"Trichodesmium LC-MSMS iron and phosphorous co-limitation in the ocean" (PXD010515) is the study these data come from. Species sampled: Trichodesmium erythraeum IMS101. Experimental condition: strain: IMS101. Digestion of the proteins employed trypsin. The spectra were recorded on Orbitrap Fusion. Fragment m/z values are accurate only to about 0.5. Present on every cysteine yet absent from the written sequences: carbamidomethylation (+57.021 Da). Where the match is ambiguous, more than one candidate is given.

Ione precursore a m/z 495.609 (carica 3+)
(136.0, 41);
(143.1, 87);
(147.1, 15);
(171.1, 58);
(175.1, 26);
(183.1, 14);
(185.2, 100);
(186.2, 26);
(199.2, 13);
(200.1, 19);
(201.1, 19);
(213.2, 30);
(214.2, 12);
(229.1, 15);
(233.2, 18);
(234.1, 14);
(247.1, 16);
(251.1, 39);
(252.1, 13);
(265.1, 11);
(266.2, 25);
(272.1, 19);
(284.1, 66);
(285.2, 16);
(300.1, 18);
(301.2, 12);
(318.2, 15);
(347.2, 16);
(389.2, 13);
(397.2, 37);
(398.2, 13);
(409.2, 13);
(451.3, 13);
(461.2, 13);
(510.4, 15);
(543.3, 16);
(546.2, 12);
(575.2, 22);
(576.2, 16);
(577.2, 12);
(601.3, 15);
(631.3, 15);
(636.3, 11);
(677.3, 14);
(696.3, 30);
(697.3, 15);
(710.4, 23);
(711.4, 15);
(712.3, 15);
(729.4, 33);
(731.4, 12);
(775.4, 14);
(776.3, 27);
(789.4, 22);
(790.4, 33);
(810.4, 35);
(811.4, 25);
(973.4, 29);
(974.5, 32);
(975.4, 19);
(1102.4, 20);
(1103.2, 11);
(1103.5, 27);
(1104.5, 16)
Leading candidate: LVAVEYNGEILHK 0.99
Mods: none
Calculated mass: 1483.8035 Da
Share of listed intensity explained: 35%
Bond coverage: 8 of 12
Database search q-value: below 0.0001
From protein: Thiamine biosynthesis protein ThiS (Tery_2584, Q111P3)
Measured neutral mass: 1483.805 Da
Order not shown by the fragments: L1-V2, A3-V4, G8-E9, L11-H12
Fragment matches:
(136.0, 41) <imm Y>;
(143.1, 87) <n/a>;
(147.1, 15) <y1>;
(171.1, 58) <n/a>;
(175.1, 26) <n/a>;
(183.1, 14) <n/a>;
(185.2, 100) <a2>;
(186.2, 26) <n/a>;
(199.2, 13) <y3 2+>;
(200.1, 19) <n/a>;
(201.1, 19) <n/a>;
(213.2, 30) <b2>;
(214.2, 12) <n/a>;
(229.1, 15) <n/a>;
(233.2, 18) <n/a>;
(234.1, 14) <n/a>;
(247.1, 16) <n/a>;
(251.1, 39) <n/a>;
(252.1, 13) <n/a>;
(265.1, 11) <n/a>;
(266.2, 25) <b3-H2O or y2-H2O>;
(272.1, 19) <n/a>;
(284.1, 66) <y2 or b3>;
(285.2, 16) <n/a>;
(300.1, 18) <n/a>;
(301.2, 12) <n/a>;
(318.2, 15) <n/a>;
(347.2, 16) <n/a>;
(389.2, 13) <n/a>;
(397.2, 37) <y3>;
(398.2, 13) <y3 iso1>;
(409.2, 13) <n/a>;
(451.3, 13) <n/a>;
(461.2, 13) <n/a>;
(510.4, 15) <y4>;
(543.3, 16) <n/a>;
(546.2, 12) <n/a>;
(575.2, 22) <n/a>;
(576.2, 16) <n/a>;
(577.2, 12) <n/a>;
(601.3, 15) <y10 2+ or b11 2+>;
(631.3, 15) <n/a>;
(636.3, 11) <n/a>;
(677.3, 14) <n/a>;
(696.3, 30) <y6>;
(697.3, 15) <y6 iso1>;
(710.4, 23) <n/a>;
(711.4, 15) <n/a>;
(712.3, 15) <n/a>;
(729.4, 33) <n/a>;
(731.4, 12) <n/a>;
(775.4, 14) <n/a>;
(776.3, 27) <n/a>;
(789.4, 22) <b7>;
(790.4, 33) <n/a>;
(810.4, 35) <y7>;
(811.4, 25) <n/a>;
(973.4, 29) <y8>;
(974.5, 32) <n/a>;
(975.4, 19) <n/a>;
(1102.4, 20) <y9>;
(1103.2, 11) <n/a>;
(1103.5, 27) <n/a>;
(1104.5, 16) <n/a>